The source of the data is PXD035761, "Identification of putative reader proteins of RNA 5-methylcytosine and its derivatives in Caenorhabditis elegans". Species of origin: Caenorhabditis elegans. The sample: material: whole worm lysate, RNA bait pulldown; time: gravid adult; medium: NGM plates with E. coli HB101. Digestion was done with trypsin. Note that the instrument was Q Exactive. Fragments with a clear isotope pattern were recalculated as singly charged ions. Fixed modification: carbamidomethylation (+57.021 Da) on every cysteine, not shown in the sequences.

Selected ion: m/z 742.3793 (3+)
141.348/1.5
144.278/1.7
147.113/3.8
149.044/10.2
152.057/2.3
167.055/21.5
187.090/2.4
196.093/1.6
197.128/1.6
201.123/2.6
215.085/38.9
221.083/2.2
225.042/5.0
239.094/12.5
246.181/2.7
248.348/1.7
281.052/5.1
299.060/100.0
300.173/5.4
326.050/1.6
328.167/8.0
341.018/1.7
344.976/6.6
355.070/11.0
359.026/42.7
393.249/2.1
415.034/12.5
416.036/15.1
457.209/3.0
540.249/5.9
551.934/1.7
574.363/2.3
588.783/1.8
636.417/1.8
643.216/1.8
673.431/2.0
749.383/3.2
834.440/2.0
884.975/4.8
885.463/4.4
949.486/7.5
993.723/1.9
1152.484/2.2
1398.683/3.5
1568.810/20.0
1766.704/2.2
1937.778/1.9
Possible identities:
- [Delta:H(2)C(2)]-MGIETVAVFSDADRNSLFVK, probability 0.85
Modifications: an acetaldehyde adduct on the N-terminus
Bonds covered: 9 of 19
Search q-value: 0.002
Protein: Methylcrotonoyl-CoA carboxylase subunit alpha, mitochondrial (mccc-1, O45430)
Protein positions: 41-60
Organism: Caenorhabditis elegans
Precursor neutral mass: 2224.116 Da
Marked peaks: {"y1": 147.113, "y2": 246.181, "y3": 393.249, "y3++": 197.128, "y13++": 749.383, "y14": 1568.810, "y15++": 834.440, "y17++": 949.486, "b2": 215.085, "b3": 328.167, "b4": 457.209, "b5-H2O": 540.249, "a2": 187.090, "a3": 300.173}